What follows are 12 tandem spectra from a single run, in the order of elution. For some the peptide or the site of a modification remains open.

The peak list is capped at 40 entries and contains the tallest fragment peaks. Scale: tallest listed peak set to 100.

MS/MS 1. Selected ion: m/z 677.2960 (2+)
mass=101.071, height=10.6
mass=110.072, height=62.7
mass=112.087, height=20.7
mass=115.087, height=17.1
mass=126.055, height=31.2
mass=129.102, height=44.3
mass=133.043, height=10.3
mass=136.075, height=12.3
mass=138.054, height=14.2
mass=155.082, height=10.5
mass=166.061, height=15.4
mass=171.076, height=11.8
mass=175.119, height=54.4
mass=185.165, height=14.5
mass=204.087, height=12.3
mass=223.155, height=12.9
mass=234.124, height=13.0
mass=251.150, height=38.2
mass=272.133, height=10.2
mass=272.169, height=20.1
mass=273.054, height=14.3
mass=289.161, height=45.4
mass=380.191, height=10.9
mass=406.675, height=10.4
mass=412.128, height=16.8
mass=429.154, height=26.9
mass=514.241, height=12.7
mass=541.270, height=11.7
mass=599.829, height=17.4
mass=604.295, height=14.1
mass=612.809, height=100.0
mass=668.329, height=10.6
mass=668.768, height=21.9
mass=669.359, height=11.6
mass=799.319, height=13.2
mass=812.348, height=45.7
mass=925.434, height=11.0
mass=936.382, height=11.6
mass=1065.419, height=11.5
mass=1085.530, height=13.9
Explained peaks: [(175.12, "y1 +R"), (289.16, "y2 +N"), (812.35, "y6"), (406.68, "y6++"), (925.43, "y7 +L"), (541.27, "y8++ +R"), (273.05, "b2 +C[Pyro-carbamidomethyl]E"), (429.15, "b3 +R"), (799.32, "b6 +LPC[Carbamidomethyl]"), (936.38, "b7 +H"), (1065.42, "b8 +E"), (272.13, "y2-NH3"), (412.13, "b3-NH3"), (110.07, "imm H"), (112.09, "imm R-NH3"), (133.04, "imm C(cam)")]
Top hit: C[Pyro-carbamidomethyl]ERLPC[Carbamidomethyl]HENR (75%); else none of these (25%)
Measured neutral mass: 1352.577 Da

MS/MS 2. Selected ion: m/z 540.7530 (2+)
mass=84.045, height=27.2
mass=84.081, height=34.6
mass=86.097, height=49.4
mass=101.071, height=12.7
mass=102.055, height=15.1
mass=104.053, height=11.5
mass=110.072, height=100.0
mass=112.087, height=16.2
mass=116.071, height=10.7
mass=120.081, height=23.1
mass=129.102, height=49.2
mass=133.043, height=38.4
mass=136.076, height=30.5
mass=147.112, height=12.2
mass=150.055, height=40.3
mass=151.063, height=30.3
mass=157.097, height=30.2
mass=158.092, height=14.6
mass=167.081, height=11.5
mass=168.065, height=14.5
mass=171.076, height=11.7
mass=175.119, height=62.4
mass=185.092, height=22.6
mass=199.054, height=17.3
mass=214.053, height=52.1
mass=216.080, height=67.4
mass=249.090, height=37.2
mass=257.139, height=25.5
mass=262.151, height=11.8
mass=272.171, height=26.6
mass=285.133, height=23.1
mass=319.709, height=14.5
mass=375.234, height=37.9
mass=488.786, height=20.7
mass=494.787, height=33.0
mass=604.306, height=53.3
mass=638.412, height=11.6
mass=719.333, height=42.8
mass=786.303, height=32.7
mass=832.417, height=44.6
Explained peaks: [(175.12, "y1 +R"), (262.15, "y2 +S"), (375.23, "y3 +L"), (604.31, "y6 +GGD"), (719.33, "y7 +D"), (832.42, "y8 +L"), (249.09, "b2 +TM[Oxidation]"), (158.09, "y1-NH3"), (185.09, "b2-CH4SO"), (86.10, "imm L/I"), (104.05, "imm M"), (112.09, "imm R-NH3")]
Top hit: TM[Oxidation]LDGGDLSR (99%)
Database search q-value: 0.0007; Measured neutral mass: 1079.491 Da; Peptide ends: one end was not made by the enzyme

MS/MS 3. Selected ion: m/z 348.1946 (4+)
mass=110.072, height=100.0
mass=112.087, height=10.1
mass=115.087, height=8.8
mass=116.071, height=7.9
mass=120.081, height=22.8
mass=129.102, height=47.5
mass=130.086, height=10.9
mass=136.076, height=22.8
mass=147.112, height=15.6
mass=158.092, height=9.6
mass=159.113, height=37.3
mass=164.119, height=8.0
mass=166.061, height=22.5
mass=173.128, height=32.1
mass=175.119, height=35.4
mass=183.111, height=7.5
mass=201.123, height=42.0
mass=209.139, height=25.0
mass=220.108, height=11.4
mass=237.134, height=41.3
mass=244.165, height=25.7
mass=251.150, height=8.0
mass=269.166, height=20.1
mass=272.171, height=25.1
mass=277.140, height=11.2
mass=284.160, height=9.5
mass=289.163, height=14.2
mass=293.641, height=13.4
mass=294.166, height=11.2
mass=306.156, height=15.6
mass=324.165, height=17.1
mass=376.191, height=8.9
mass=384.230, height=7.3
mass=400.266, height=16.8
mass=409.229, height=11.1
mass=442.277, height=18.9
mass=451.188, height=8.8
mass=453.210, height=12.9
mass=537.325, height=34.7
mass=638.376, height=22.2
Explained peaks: [(147.11, "y1 +K"), (244.17, "y2 +P"), (400.27, "y3 +R"), (537.33, "y4 +H"), (269.17, "y4++"), (638.38, "y5 +T"), (324.17, "b3 +SVH"), (129.10, "y1-H2O"), (130.09, "y1-NH3"), (306.16, "b3-H2O"), (159.11, "a2"), (453.21, "int HVTD"), (110.07, "imm H"), (112.09, "imm R-NH3")]
Top hit: SVHVTDLTHRPK (99%)
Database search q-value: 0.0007; Measured neutral mass: 1388.749 Da; Peptide ends: one end was not made by the enzyme

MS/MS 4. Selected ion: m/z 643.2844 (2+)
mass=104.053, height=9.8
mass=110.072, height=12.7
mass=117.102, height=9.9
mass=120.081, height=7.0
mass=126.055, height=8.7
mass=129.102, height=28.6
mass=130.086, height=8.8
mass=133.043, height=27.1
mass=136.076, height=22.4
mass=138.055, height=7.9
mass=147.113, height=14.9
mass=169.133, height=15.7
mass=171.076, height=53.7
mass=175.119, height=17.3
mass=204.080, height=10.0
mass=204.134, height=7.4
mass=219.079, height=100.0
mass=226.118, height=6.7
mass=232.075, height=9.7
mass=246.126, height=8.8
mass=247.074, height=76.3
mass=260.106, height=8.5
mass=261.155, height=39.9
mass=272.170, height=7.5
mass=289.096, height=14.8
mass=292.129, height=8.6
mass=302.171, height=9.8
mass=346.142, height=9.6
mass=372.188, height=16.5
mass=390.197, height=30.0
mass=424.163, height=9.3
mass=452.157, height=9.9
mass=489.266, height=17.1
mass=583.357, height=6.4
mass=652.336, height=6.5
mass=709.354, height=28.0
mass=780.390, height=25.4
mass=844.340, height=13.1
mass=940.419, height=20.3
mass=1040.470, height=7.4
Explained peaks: [(147.11, "y1 +K"), (204.13, "y2 +G"), (261.16, "y3 +G"), (390.20, "y4 +E"), (489.27, "y5 +V"), (709.35, "y7 +GY"), (780.39, "y8 +A"), (940.42, "y9 +C[Carbamidomethyl]"), (247.07, "b2 +DM"), (346.14, "b3 +V"), (129.10, "y1-H2O"), (130.09, "y1-NH3"), (372.19, "y4-H2O"), (219.08, "a2"), (204.08, "int C[Carbamidomethyl]A-CO"), (232.08, "int C[Carbamidomethyl]A"), (260.11, "int VC[Carbamidomethyl]"), (289.10, "int C[Carbamidomethyl]AG"), (292.13, "int AGY"), (452.16, "int C[Carbamidomethyl]AGY"), (104.05, "imm M"), (133.04, "imm C(cam)"), (136.08, "imm Y")]
Top hit: DMVC[Carbamidomethyl]AGYVEGGK (99%)
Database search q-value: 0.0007; Measured neutral mass: 1284.554 Da; Peptide ends: one end was not made by the enzyme

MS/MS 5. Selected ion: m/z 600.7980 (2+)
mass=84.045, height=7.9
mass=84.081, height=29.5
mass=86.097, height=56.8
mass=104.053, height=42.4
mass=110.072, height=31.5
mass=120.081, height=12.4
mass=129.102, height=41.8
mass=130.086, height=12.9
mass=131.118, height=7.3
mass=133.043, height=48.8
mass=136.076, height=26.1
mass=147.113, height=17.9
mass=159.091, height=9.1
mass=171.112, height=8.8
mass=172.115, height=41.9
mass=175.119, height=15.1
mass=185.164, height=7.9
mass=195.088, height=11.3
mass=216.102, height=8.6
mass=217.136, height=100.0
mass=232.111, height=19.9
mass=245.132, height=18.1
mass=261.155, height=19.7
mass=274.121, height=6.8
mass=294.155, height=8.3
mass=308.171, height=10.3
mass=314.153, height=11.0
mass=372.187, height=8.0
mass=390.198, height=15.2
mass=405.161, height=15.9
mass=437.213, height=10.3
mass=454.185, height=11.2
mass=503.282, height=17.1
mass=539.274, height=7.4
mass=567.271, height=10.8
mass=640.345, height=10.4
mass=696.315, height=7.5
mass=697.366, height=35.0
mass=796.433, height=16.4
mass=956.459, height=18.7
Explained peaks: [(147.11, "y1 +K"), (261.16, "y3 +GG"), (390.20, "y4 +E"), (503.28, "y5 +L"), (640.35, "y6 +H"), (697.37, "y7 +G"), (796.43, "y8 +V"), (956.46, "y9 +C[Carbamidomethyl]"), (245.13, "b2 +ML"), (405.16, "b3 +C[Carbamidomethyl]"), (129.10, "y1-H2O"), (130.09, "y1-NH3"), (372.19, "y4-H2O"), (217.14, "a2"), (195.09, "int GH"), (274.12, "int LC[Carbamidomethyl]"), (294.16, "int VGH"), (308.17, "int GHL"), (437.21, "int GHLE"), (454.19, "int C[Carbamidomethyl]VGH"), (84.05, "imm E-H2O"), (84.08, "imm K-NH3"), (86.10, "imm L/I"), (104.05, "imm M"), (110.07, "imm H"), (133.04, "imm C(cam)")]
Top hit: MLC[Carbamidomethyl]VGHLEGGK (99%)
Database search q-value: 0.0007; Measured neutral mass: 1199.581 Da; Peptide ends: one end was not made by the enzyme

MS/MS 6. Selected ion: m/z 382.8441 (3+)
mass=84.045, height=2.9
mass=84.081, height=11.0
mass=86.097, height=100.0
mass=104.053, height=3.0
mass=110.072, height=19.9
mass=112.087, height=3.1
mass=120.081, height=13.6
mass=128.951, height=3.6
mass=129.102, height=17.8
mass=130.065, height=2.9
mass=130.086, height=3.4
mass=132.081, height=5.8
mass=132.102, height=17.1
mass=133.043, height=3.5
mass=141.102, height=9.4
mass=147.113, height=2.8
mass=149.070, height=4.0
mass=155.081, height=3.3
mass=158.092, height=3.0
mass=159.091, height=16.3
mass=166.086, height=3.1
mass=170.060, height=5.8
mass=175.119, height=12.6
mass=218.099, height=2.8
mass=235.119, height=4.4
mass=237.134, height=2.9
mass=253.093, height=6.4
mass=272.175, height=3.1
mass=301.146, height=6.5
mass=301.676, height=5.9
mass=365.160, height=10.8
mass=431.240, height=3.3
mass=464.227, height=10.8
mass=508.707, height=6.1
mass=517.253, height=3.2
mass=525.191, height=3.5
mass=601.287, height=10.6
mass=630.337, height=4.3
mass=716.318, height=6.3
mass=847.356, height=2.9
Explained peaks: [(175.12, "y1 +R"), (365.16, "y3 +SC"), (464.23, "y4 +V"), (601.29, "y5 +H"), (301.15, "y5++"), (716.32, "y6 +D"), (847.36, "y7 +M"), (158.09, "y1-NH3"), (508.71, "y8-NH3++"), (272.18, "a2"), (237.13, "int HV"), (253.09, "int DH"), (86.10, "imm L/I"), (104.05, "imm M"), (110.07, "imm H"), (112.09, "imm R-NH3"), (159.09, "imm W")]
Top hit: IWMDHVSCR (99%)
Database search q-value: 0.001; Measured neutral mass: 1145.510 Da

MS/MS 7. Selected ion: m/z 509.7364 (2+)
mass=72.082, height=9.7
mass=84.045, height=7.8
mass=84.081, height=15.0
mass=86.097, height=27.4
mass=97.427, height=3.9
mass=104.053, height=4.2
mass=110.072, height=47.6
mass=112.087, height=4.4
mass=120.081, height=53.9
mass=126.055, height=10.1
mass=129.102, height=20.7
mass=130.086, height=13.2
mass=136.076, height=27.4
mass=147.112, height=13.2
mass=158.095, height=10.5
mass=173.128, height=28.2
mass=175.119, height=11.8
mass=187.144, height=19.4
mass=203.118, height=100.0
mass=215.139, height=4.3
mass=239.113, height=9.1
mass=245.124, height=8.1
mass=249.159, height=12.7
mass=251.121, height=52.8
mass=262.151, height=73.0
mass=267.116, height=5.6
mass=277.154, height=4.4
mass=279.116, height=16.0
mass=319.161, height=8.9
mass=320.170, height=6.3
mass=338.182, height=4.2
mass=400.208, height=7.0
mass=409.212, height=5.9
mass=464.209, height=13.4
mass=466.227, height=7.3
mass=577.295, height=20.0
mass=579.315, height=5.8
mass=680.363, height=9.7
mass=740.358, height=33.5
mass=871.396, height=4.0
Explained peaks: [(175.12, "y1 +R"), (262.15, "y2 +S"), (464.21, "y4 +SD"), (577.30, "y5 +L"), (740.36, "y6 +Y"), (871.40, "y7 +M"), (279.12, "b2 +FM"), (245.12, "y2-NH3"), (251.12, "a2"), (249.16, "int YL-CO"), (277.15, "int YL"), (86.10, "imm L/I"), (104.05, "imm M"), (112.09, "imm R-NH3"), (120.08, "imm F"), (136.08, "imm Y")]
Top hit: FMYLSDSR (99%)
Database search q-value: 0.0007; Measured neutral mass: 1017.458 Da; Peptide ends: one end was not made by the enzyme

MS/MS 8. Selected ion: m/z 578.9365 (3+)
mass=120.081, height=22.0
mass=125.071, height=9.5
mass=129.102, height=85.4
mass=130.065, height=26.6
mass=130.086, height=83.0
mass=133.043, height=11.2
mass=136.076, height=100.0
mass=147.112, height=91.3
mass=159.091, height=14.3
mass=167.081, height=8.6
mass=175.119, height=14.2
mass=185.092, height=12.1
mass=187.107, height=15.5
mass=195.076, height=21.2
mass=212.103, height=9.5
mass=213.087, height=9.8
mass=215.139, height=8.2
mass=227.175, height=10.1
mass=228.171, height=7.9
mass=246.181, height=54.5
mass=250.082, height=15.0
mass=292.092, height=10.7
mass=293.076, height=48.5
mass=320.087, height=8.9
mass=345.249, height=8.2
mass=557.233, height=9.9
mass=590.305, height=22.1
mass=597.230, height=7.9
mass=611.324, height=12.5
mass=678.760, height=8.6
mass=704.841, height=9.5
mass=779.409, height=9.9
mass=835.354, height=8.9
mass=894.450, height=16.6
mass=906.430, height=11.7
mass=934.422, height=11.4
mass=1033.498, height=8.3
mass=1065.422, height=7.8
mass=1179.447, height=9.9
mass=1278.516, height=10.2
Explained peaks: [(147.11, "y1 +K"), (246.18, "y2 +V"), (345.25, "y3 +V"), (611.32, "y5 +CY"), (894.45, "y7 +PW"), (590.31, "y9++ +ER"), (704.84, "y11++ +ND"), (212.10, "b2 +NP"), (129.10, "y1-H2O"), (130.09, "y1-NH3"), (228.17, "y2-H2O"), (195.08, "b2-NH3"), (185.09, "int PD-CO"), (213.09, "int PD"), (136.08, "imm Y"), (159.09, "imm W")]
Top hit: NPDNDERPWCYVVK (99%)
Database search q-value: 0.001; Measured neutral mass: 1733.788 Da

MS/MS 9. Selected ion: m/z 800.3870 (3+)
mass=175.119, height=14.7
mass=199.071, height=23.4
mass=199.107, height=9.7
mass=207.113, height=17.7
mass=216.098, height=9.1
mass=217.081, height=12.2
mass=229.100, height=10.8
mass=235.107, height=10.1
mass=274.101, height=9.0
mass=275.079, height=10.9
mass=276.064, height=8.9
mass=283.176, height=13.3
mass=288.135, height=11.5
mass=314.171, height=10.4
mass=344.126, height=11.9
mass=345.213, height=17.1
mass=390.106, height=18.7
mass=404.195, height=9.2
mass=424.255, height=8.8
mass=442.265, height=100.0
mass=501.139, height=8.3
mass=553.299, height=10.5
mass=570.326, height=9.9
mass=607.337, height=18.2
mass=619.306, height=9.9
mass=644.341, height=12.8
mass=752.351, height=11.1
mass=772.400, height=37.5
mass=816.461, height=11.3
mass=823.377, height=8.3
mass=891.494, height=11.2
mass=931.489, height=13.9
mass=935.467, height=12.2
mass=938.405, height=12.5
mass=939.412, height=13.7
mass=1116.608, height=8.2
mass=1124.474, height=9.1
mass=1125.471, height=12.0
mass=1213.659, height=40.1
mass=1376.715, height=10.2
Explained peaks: [(345.21, "y3 +PTK"), (442.27, "y4 +P"), (570.33, "y5 +Q"), (816.46, "y7 +FV"), (931.49, "y8 +D"), (1116.61, "y10 +GK"), (1213.66, "y11 +P"), (607.34, "y11++"), (1376.72, "y12 +Y"), (424.26, "y4-H2O"), (553.30, "y5-NH3"), (288.14, "b3-H2O"), (199.11, "int PT"), (207.11, "int SF-CO"), (216.10, "int SQ"), (235.11, "int SF"), (275.08, "int NC[Carbamidomethyl]"), (276.06, "int C[Carbamidomethyl]D"), (283.18, "int PGK"), (390.11, "int NC[Carbamidomethyl]D"), (644.34, "int PGKDFV")]
Top hit: ASFSQNC[Carbamidomethyl]DIYPGKDFVQPPTK (90%)
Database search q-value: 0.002; Measured neutral mass: 2398.139 Da; Peptide ends: one end was not made by the enzyme

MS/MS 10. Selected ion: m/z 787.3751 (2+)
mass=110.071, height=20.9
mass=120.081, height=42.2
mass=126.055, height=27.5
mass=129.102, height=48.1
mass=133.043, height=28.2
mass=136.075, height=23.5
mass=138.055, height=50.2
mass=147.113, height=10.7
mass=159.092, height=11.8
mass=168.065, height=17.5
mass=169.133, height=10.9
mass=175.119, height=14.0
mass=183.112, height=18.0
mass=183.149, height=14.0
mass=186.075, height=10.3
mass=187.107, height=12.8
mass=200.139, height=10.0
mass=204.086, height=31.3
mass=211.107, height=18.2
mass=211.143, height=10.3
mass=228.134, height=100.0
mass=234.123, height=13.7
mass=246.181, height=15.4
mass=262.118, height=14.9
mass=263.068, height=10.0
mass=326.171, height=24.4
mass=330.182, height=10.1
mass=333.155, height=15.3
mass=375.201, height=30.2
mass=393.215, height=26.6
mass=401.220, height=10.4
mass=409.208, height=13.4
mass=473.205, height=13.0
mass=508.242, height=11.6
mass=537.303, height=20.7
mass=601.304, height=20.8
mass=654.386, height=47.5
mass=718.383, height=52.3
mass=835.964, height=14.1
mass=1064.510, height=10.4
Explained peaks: [(246.18, "y2 +KV"), (393.22, "y3 +M[Oxidation]"), (508.24, "y4 +D"), (718.38, "y6 +PL"), (228.13, "b2 +IN"), (375.20, "b3 +F"), (1064.51, "y9-CH4SO"), (211.11, "b2-NH3"), (200.14, "a2"), (326.17, "int PLD"), (333.16, "int NFA"), (473.21, "int PLDM[Oxidation]"), (601.30, "int PLDM[Oxidation]K"), (120.08, "imm F"), (133.04, "imm C(cam)"), (136.08, "imm Y")]
Top hit: INFAC[Carbamidomethyl]SYPLDM[Oxidation]KV (99%)
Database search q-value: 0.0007; Measured neutral mass: 1572.736 Da; Peptide ends: one end was not made by the enzyme

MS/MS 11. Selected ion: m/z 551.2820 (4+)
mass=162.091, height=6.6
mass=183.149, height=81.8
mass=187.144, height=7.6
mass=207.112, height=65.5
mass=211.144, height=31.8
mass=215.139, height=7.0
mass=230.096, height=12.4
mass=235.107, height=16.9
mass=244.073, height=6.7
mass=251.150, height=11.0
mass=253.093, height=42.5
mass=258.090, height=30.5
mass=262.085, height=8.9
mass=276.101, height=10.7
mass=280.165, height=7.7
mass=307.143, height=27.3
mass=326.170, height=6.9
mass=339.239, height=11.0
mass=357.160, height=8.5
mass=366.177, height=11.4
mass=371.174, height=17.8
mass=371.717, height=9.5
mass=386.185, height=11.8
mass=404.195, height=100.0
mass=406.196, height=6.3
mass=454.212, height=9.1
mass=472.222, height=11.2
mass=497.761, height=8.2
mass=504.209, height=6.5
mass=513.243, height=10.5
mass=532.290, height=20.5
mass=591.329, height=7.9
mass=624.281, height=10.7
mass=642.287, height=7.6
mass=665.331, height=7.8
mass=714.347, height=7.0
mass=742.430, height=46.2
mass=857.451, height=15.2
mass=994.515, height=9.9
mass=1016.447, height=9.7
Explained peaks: [(307.14, "y2 +C[Carbamidomethyl]K"), (404.20, "y3 +P"), (532.29, "y4 +K"), (742.43, "y6 +PI"), (371.72, "y6++"), (857.45, "y7 +D"), (994.52, "y8 +H"), (497.76, "y8++"), (235.11, "b2 +YA"), (386.19, "y3-H2O"), (207.11, "a2"), (183.15, "int PI-CO"), (187.14, "int TL-CO"), (211.14, "int PI"), (215.14, "int TL"), (230.10, "int PC[Carbamidomethyl]-CO"), (244.07, "int C[Carbamidomethyl]T-H2O"), (251.15, "int LH"), (253.09, "int HD"), (258.09, "int PC[Carbamidomethyl]"), (262.09, "int C[Carbamidomethyl]T"), (326.17, "int DPI"), (339.24, "int PIK"), (366.18, "int LHD"), (371.17, "int PIC[Carbamidomethyl]"), (472.22, "int PIC[Carbamidomethyl]T"), (504.21, "int C[Carbamidomethyl]TLE"), (513.24, "int FLHD"), (714.35, "int PIC[Carbamidomethyl]TLE")]
Top hit: YAPIC[Carbamidomethyl]TLEFLHDPIKPC[Carbamidomethyl]K (90%)
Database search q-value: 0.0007; Measured neutral mass: 2201.099 Da; Peptide ends: one end was not made by the enzyme

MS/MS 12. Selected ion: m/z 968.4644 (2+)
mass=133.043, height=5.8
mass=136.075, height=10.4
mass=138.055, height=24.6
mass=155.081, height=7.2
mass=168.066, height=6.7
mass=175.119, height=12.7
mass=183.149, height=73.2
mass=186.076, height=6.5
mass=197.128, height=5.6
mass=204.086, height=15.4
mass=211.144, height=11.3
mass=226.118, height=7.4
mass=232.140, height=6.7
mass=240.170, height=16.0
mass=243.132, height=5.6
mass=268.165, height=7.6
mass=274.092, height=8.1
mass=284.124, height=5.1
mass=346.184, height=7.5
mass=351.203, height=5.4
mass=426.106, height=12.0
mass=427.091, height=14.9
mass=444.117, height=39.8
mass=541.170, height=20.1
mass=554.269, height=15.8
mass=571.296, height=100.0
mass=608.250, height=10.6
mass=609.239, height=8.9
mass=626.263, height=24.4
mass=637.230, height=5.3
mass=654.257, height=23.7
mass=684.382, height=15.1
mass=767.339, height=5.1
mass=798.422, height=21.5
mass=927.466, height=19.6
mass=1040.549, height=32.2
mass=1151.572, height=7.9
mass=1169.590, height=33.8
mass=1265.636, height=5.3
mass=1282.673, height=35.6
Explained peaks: [(175.12, "y1 +R"), (232.14, "y2 +G"), (346.18, "y3 +N"), (571.30, "y5 +PQ"), (684.38, "y6 +L"), (798.42, "y7 +N"), (927.47, "y8 +E"), (1040.55, "y9 +L"), (1169.59, "y10 +E"), (1282.67, "y11 +L"), (444.12, "b4"), (541.17, "b5 +P"), (654.26, "b6 +I"), (767.34, "b7 +L"), (554.27, "y5-NH3"), (1151.57, "y10-H2O"), (426.11, "b4-H2O"), (427.09, "b4-NH3"), (637.23, "b6-NH3"), (133.04, "a1"), (626.26, "a6"), (155.08, "int GP"), (183.15, "int PI-CO"), (211.14, "int PI"), (226.12, "int PQ"), (243.13, "int LE"), (268.17, "int GPI"), (284.12, "int EGP")]
Top hit: C[Carbamidomethyl]N[Ammonia-loss]EGPILELENLPQNGR (70%); else none of these (30%)
Measured neutral mass: 1934.914 Da

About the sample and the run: In terms of species, the sample is from Homo sapiens. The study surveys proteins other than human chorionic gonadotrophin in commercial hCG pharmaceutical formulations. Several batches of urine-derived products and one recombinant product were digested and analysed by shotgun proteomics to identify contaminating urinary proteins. Protease used: trypsin. Mass spectrometer: Q Exactive. Fragmentation method: HCD.